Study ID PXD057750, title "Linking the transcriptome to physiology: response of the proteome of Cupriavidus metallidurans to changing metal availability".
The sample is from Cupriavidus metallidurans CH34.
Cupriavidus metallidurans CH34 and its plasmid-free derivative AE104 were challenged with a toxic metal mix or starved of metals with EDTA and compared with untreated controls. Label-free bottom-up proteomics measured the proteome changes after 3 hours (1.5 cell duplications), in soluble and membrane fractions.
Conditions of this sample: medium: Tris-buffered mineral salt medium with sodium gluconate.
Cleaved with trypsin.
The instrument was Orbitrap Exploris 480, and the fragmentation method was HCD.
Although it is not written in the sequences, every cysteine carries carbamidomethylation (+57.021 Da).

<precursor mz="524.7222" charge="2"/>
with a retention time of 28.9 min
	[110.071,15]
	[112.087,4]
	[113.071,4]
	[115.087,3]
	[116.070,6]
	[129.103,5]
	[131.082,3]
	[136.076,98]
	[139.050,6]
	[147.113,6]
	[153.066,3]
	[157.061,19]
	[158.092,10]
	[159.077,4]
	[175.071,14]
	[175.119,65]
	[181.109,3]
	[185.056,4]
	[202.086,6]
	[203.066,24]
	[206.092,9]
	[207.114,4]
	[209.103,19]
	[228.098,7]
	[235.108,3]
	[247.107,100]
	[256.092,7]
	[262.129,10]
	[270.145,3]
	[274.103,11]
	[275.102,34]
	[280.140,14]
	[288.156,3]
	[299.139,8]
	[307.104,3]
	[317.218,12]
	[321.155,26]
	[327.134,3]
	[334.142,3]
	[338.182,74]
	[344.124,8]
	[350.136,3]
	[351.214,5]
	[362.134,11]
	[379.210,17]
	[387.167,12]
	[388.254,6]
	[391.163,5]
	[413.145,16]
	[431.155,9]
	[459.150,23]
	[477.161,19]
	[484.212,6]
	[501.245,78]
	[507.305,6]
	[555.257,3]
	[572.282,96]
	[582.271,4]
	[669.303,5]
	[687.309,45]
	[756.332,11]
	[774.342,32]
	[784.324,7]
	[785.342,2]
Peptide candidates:
1. (-18.01)-EYSDAYYR 75%
Fragment ions:
247.107,a2
136.076,immonium Y
572.282,y4
501.245,y3
338.182,y2
175.119,y1
687.309,y5
275.102,b2
774.342,y6
321.155,y2-NH3
203.066,SD internal
459.150,b4-H2O
477.161,b4
175.071,SD-CO internal
362.134,b3
756.332,y6-H2O
274.103,SDA internal
158.092,y1-NH3
299.139,YY-CO internal
344.124,b3-H2O
256.092,SDA-H2O internal
669.303,y5-H2O
207.114,AY-CO internal
185.056,SD-H2O internal
112.087,immonium R-NH3
235.108,AY internal
334.142,a3
350.136,DAY internal
327.134,YY internal
555.257,y4-NH3